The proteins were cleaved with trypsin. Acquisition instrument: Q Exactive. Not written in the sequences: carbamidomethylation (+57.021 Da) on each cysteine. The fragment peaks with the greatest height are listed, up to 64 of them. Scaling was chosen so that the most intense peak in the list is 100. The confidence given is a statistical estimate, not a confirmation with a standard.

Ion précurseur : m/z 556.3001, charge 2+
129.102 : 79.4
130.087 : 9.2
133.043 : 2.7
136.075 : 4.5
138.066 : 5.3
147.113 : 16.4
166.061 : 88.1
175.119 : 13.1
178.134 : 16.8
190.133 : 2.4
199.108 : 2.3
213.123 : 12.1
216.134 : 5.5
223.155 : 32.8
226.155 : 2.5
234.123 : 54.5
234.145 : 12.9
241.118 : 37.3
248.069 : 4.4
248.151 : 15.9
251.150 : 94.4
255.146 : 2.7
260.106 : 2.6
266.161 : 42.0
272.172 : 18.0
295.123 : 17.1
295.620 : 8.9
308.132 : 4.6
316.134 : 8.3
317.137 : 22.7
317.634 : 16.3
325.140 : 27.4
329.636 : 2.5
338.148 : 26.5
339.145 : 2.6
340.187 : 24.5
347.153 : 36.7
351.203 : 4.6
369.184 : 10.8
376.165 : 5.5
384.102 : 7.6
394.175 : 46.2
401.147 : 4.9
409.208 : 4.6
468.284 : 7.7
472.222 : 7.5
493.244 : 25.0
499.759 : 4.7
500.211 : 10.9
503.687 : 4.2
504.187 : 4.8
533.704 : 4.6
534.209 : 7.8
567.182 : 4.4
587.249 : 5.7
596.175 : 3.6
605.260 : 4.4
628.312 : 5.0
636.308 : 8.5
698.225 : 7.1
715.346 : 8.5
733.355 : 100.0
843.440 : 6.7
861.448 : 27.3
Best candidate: IHKPE[+14.0157]VCSK [0.90]
Modifications: methylation on E5
Molecular formula: C48H82N14O14S
Monoisotopic mass: 1110.5856 Da
Matched intensity: 47%
Cleavages seen: 8 of 8
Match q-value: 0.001
Stretches of unproven order: none
What each peak is:
129.102 : 79.4 (y1-H2O)
130.087 : 9.2 (y1-NH3)
133.043 : 2.7 (imm C(cam))
136.075 : 4.5 (?)
138.066 : 5.3 (?)
147.113 : 16.4 (y1)
166.061 : 88.1 (?)
175.119 : 13.1 (?)
178.134 : 16.8 (?)
190.133 : 2.4 (?)
199.108 : 2.3 (?)
213.123 : 12.1 (?)
216.134 : 5.5 (y2-H2O)
223.155 : 32.8 (a2)
226.155 : 2.5 (?)
234.123 : 54.5 (?)
234.145 : 12.9 (y2)
241.118 : 37.3 (?)
248.069 : 4.4 (?)
248.151 : 15.9 (?)
251.150 : 94.4 (b2)
255.146 : 2.7 (?)
260.106 : 2.6 (?)
266.161 : 42.0 (?)
272.172 : 18.0 (?)
295.123 : 17.1 (?)
295.620 : 8.9 (?)
308.132 : 4.6 (?)
316.134 : 8.3 (?)
317.137 : 22.7 (?)
317.634 : 16.3 (?)
325.140 : 27.4 (?)
329.636 : 2.5 (?)
338.148 : 26.5 (?)
339.145 : 2.6 (?)
340.187 : 24.5 (internal-PE[+14.0157]V)
347.153 : 36.7 (?)
351.203 : 4.6 (b6-NH3 2+)
369.184 : 10.8 (?)
376.165 : 5.5 (y3-H2O)
384.102 : 7.6 (?)
394.175 : 46.2 (y3)
401.147 : 4.9 (?)
409.208 : 4.6 (?)
468.284 : 7.7 (internal-KPE[+14.0157]V)
472.222 : 7.5 (?)
493.244 : 25.0 (y4)
499.759 : 4.7 (y8 2+)
500.211 : 10.9 (?)
503.687 : 4.2 (?)
504.187 : 4.8 (?)
533.704 : 4.6 (?)
534.209 : 7.8 (?)
567.182 : 4.4 (?)
587.249 : 5.7 (internal-PE[+14.0157]VCS)
596.175 : 3.6 (?)
605.260 : 4.4 (?)
628.312 : 5.0 (?)
636.308 : 8.5 (y5)
698.225 : 7.1 (?)
715.346 : 8.5 (y6-H2O)
733.355 : 100.0 (y6)
843.440 : 6.7 (y7-H2O)
861.448 : 27.3 (y7)